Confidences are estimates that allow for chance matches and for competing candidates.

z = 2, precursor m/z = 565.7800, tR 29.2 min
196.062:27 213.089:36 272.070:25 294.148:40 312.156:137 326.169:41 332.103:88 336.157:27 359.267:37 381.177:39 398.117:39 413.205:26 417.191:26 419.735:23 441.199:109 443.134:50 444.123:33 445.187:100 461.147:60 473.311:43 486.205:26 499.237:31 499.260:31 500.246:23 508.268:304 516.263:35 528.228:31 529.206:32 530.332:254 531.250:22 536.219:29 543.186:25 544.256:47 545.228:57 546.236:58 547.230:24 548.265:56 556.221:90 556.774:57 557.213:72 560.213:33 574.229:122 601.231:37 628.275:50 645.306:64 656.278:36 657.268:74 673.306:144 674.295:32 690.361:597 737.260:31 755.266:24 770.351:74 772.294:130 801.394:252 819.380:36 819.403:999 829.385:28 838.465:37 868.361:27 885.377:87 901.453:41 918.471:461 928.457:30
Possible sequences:
1. DPVEC[+57.0215]GNLVK: confident
PTMs: carbamidomethylation on C5
Elemental formula: C47H79N13O17S
Measured neutral mass: 1129.545 Da
Order taken from the database: V9-K10
Identified fragments: {"b2": 213.09, "b3-H2O": 294.15, "b3": 312.16, "internal PVE": 326.17, "internal C[+57.0215]GN": 332.10, "y3": 359.27, "a4": 413.21, "b4": 441.20, "internal C[+57.0215]GNL": 445.19, "internal EC[+57.0215]GN": 461.15, "y4": 473.31, "internal PVEC[+57.0215]": 486.21, "y9-H2O++": 499.26, "y9++": 508.27, "y5": 530.33, "precursor-H2O++": 556.77, "b5": 601.23, "internal PVEC[+57.0215]GN": 657.27, "y6": 690.36, "b7-NH3": 755.27, "b7": 772.29, "y7-H2O": 801.39, "y7": 819.40, "b8-NH3": 868.36, "b8": 885.38, "y8-NH3": 901.45, "y8": 918.47}

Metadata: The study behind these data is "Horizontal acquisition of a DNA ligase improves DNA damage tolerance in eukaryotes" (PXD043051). The biological material was derived from Adineta vaga. Experimental condition: material: whole animal soluble protein extract. Digestion was done with trypsin. Mass spectrometer: timsTOF Pro.